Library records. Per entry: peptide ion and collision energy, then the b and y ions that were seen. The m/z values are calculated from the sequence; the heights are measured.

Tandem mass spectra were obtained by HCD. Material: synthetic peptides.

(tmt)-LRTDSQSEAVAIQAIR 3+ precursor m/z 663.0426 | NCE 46
175.119	1.000 (y1),
250.181	0.110 (b2++),
288.203	0.090 (y2),
300.705	0.030 (b3++),
343.254	0.430 (b1),
358.219	0.740 (b4++),
359.240	0.150 (y3),
401.735	0.060 (b5++),
465.764	0.160 (b6++),
487.299	0.270 (y4),
499.355	0.040 (b2),
509.280	0.190 (b7++),
573.801	0.740 (b8++),
600.403	0.200 (b3),
609.320	0.730 (b9++),
658.854	0.230 (b10++),
671.420	0.420 (y6),
694.362	0.150 (y13++),
715.430	0.190 (b4),
770.488	0.160 (y7),
802.462	0.090 (b5),
841.525	0.220 (y8),
930.521	0.050 (b6),
970.568	0.080 (y9),
1057.600	0.090 (y10),
1146.595	0.140 (b8),
1217.632	0.080 (b9),
1272.691	0.060 (y12),
1316.701	0.040 (b10),
1387.718	0.060 (y13)

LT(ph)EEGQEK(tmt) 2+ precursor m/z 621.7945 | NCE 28
295.105	0.100 (b2),
376.276	0.840 (y1),
410.224	0.140 (y5++),
474.745	0.080 (y6++),
505.318	0.970 (y2),
553.191	0.100 (b4),
633.377	0.360 (y3),
690.398	1.000 (y4),
819.441	0.470 (y5),
948.484	0.180 (y6)

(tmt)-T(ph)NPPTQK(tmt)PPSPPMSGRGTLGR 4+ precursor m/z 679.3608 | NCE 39
175.119	0.380 (y1),
232.140	0.050 (y2),
312.168	0.020 (y9+++),
376.870	0.040 (y11+++),
402.228	0.040 (y8++),
411.184	0.190 (b1),
446.272	0.070 (y4),
470.582	0.050 (y14+++),
503.294	0.170 (y5),
516.274	0.070 (y10++),
525.227	0.210 (b2),
564.801	0.430 (y11++),
589.668	0.100 (y15+++),
608.317	0.120 (y12++),
622.280	0.040 (b3),
632.354	0.070 (y16+++),
653.352	0.240 (b7++),
656.843	0.390 (y13++),
666.037	0.040 (y17+++),
698.388	0.270 (y18+++),
705.370	1.000 (y14++),
716.416	0.050 (y7),
730.739	0.810 (y19+++),
768.753	0.120 (y20+++),
803.448	0.040 (y8),
883.998	0.070 (y15++),
998.552	0.060 (y17++),
1047.078	0.120 (y18++),
1128.594	0.060 (y11),
1409.732	0.030 (y14)

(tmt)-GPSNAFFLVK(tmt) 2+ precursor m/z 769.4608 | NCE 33
287.192	0.420 (b1),
376.276	1.000 (y1),
384.244	0.030 (b2),
471.276	0.090 (b3),
475.344	0.390 (y2),
585.319	0.210 (b4),
588.428	0.260 (y3),
626.369	0.040 (y9++),
656.357	0.220 (b5),
735.497	0.240 (y4),
803.425	0.240 (b6),
882.565	0.140 (y5),
950.493	0.200 (b7),
953.602	0.070 (y6),
1063.577	0.230 (b8),
1067.645	0.040 (y7),
1154.677	0.020 (y8),
1162.646	0.210 (b9),
1251.730	0.100 (y9)